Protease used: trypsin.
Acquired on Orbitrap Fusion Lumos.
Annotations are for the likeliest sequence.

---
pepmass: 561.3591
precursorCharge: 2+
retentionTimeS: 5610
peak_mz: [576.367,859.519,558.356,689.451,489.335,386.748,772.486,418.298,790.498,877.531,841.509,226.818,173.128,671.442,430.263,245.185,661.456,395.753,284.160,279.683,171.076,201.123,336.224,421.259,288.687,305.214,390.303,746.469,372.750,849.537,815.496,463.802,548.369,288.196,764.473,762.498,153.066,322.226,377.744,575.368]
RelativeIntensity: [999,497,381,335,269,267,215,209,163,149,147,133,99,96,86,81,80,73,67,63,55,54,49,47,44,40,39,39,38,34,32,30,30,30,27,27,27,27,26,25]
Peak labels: 245.185 = y2 | 418.298 = b1 | 489.335 = b2 | 576.367 = b3 | 689.451 = b4 | 790.498 = b5 | 877.531 = b6 | 558.356 = b3-H2O | 671.442 = b4-H2O | 772.486 = b5-H2O | 859.519 = b6-H2O | 390.303 = a1 | 548.369 = a3 | 661.456 = a4 | 762.498 = a5 | 849.537 = a6 | 173.128 = internal SL-CO | 201.123 = internal SL | 305.214 = tag ion
Putative peptide: [+304.2071]-LASLTSLI
Confidence: 99%
Modifications: a TMTpro tag on the N-terminus | Elemental formula: C45[13C]7H93N9[15N]2O15 | Precursor error: +0.7 ppm | Matched intensity: 74% | Cleavages seen: 6 of 7 | Measured neutral mass: 1120.704 Da